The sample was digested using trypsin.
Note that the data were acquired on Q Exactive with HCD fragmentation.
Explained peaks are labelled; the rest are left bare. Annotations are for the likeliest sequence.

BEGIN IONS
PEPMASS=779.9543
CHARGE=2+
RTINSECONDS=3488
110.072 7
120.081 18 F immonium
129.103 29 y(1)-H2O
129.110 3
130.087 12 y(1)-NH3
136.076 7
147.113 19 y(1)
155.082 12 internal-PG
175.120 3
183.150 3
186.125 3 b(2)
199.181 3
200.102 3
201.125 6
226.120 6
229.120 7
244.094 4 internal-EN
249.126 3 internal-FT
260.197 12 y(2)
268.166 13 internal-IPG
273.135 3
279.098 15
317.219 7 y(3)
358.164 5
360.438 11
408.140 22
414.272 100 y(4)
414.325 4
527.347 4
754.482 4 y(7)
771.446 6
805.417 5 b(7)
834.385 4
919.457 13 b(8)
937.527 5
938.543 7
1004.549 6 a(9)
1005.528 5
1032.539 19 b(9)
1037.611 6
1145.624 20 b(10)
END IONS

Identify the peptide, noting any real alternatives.
KGEFTIENIIPGLK
Certainty: 0.99
Competing matches: none found

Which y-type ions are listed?
y1, y2, y3, y4 and y7.

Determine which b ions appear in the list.
b2, b7, b8, b9 and b10.

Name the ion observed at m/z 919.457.
The peak at m/z 919.457 is assigned to b(8), which represents the first 8 residues (KGEFTIEN), charge 1+.

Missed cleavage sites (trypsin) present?
Yes, 1: after K1.